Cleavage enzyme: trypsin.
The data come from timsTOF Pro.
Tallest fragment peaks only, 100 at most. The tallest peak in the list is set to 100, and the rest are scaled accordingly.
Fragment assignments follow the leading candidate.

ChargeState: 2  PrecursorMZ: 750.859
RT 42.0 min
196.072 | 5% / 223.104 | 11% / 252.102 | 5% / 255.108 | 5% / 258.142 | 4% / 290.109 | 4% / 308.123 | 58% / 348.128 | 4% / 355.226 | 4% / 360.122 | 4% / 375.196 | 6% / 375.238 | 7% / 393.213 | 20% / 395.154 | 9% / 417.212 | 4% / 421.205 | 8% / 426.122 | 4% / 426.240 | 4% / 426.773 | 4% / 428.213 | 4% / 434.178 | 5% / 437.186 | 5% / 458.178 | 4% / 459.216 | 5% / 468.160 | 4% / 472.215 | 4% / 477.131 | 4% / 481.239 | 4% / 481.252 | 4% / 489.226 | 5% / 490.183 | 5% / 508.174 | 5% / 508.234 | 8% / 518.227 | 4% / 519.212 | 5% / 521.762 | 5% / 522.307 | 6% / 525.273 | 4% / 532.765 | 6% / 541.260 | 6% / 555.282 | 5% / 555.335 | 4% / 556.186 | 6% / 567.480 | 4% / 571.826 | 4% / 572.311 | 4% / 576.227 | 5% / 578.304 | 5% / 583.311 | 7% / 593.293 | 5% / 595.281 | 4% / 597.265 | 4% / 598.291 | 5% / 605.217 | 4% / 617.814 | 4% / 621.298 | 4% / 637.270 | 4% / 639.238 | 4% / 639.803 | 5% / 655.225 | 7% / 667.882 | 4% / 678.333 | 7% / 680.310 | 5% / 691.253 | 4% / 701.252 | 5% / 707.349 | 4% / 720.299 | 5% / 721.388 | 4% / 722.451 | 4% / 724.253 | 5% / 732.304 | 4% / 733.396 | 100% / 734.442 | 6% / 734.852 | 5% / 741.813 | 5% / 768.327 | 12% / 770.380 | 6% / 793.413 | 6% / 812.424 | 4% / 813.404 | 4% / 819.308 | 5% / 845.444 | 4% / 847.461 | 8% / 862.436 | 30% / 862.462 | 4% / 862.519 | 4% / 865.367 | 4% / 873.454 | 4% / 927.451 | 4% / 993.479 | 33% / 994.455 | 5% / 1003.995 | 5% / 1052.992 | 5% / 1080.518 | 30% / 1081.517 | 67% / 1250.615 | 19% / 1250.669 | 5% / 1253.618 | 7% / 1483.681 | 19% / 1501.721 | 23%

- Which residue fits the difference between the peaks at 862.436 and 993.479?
  gap=131.043; residue=methionine (M); residue mass=131.040

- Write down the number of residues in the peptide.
  It contains 13 residues.

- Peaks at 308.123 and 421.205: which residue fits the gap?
  The difference is 113.082, which corresponds to leucine or isoleucine (L/I), residue mass 113.084.

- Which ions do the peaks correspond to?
  375.238 y3 +SIR | 522.307 y4 +F | 733.396 y6 +PN | 862.436 y7 +E | 993.479 y8 +M | 1080.518 y9 +S | 1250.615 y11 +GI | 707.349 y12++ +Y | 308.123 b3 +SYG | 421.205 b4 +I | 508.234 b5 +S | 768.327 b7 +ME | 865.367 b8 +P | 290.109 b3-H2O | 223.104 a2 | 393.213 a4 | 258.142 int. GIS

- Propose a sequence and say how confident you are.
  SYGISMEPNFSIR (prob. 99%)

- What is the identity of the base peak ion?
  The annotation at m/z 733.396 is y6, which stands for the last 6 residues (PNFSIR), charge 1+.